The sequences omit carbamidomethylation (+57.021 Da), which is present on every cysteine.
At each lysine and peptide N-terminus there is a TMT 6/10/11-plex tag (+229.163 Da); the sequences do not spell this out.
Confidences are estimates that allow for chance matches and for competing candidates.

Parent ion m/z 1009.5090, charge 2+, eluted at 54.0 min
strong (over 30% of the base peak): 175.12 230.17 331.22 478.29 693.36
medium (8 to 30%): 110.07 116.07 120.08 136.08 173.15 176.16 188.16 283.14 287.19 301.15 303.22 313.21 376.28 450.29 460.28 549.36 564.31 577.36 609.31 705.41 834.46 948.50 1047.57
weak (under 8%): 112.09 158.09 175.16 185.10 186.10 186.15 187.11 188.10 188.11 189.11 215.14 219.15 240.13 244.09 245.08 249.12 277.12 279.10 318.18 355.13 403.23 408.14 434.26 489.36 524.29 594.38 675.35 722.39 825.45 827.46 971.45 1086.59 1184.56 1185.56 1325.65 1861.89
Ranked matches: {"TFVQENVYDEFVE(+14.02)R": "good, 90%"}
Modifications: methylation on E13
Precursor error: +1.9 ppm
Matched intensity: 69%
Bonds covered: 11 of 13
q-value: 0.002
Protein match: Aldehyde dehydrogenase, mitochondrial (Aldh2, P47738)
Location: 327-340
Order taken from the database: Y8-D9, F11-V12
Interpreted peaks:
- y1, 175.12
- y2, 318.18
- y4, 564.31
- y5, 693.36
- y7, 971.45
- y9, 1184.56
- b1, 331.22
- b2, 478.29
- b3, 577.36
- b4, 705.41
- b5, 834.46
- b6, 948.50
- b7, 1047.57
- b9, 1325.65
- y1-NH3, 158.09
- y2-NH3, 301.15
- y5-H2O, 675.35
- b2-H2O, 460.28
- a1, 303.22
- a2, 450.29
- a3, 549.36
- EN internal, 244.09
- DE internal, 245.08
- EF-CO internal, 249.12
- EF internal, 277.12
- YD internal, 279.10
- YDE internal, 408.14
- R-NH3 immonium, 112.09
- F immonium, 120.08
- Y immonium, 136.08
- cleaved tag, 230.17
- y9 isotope, 1185.56

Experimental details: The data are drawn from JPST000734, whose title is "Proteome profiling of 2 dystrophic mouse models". This one is from Mus musculus. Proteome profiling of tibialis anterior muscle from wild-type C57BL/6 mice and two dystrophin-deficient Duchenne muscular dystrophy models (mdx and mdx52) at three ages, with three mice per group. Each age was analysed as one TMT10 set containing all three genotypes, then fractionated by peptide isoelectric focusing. Sample details: strain: C57BL/6 background; material: tibialis anterior muscle; health: mixed: healthy and Duchenne muscular dystrophy models; multiplexed genotypes: wild type, mdx, mdx52 (3 mice each); fraction: IEF fraction 28. The proteins were cleaved with trypsin. MS2 spectra: HCD, acquired on Q Exactive.